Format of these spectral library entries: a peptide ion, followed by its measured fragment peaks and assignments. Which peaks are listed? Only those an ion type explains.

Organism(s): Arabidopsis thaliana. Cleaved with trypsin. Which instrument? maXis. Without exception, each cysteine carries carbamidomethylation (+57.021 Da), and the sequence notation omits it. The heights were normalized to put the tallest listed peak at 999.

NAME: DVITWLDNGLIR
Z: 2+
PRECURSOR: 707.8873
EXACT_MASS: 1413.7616
| mz | abundance | Annotation |
| --- | --- | --- |
| 215.103 | 687 | b2 |
| 328.191 | 721 | b3 |
| 401.222 | 333 | internal-ITW |
| 411.224 | 703 | b4-H2O |
| 429.234 | 895 | b4 |
| 458.310 | 999 | y4 |
| 555.323 | 266 | y5-NH3 |
| 572.352 | 400 | y5 |
| 597.297 | 553 | b5-H2O |
| 615.311 | 318 | b5 |
| 687.385 | 548 | y6 |
| 800.463 | 967 | y7 |
| 986.543 | 965 | y8 |
| 1087.591 | 652 | y9 |
Estimated probability: 99%

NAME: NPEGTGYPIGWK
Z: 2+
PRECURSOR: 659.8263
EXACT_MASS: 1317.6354
| mz | abundance | Annotation |
| --- | --- | --- |
| 373.186 | 295 | y3-NH3 |
| 390.214 | 616 | y3 |
| 600.349 | 999 | y5 |
| 820.441 | 460 | y7 |
| 921.481 | 469 | y8 |
| 978.504 | 505 | y9 |
| 1107.545 | 398 | y10 |
Estimated probability: 99%

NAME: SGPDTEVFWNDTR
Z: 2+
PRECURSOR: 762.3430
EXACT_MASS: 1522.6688
| mz | abundance | Annotation |
| --- | --- | --- |
| 213.087 | 33 | internal-PD |
| 276.167 | 88 | y2 |
| 314.135 | 51 | internal-PDT |
| 339.130 | 35 | b4-H2O |
| 357.139 | 87 | b4 |
| 391.193 | 50 | y3 |
| 440.177 | 95 | b5-H2O |
| 443.178 | 96 | internal-PDTE |
| 458.187 | 69 | b5 |
| 505.236 | 181 | y4 |
| 542.245 | 69 | internal-PDTEV |
| 569.221 | 172 | b6-H2O |
| 587.230 | 105 | b6 |
| 658.303 | 50 | a7 |
| 668.289 | 130 | b7-H2O |
| 681.309 | 166 | y11-H2O^2 |
| 686.299 | 122 | b7 |
| 689.312 | 146 | internal-PDTEVF |
| 691.316 | 500 | y5 |
| 709.820 | 46 | y12-H2O^2 |
| 753.337 | 105 | parent-H2O^2 |
| 815.356 | 64 | b8-H2O |
| 821.359 | 37 | y6-NH3 |
| 833.366 | 77 | b8 |
| 838.385 | 999 | y6 |
| 937.453 | 664 | y7 |
| 1066.495 | 481 | y8 |
| 1167.543 | 331 | y9 |
| 1264.555 | 39 | y10-H2O |
| 1282.570 | 156 | y10 |
Estimated probability: 99%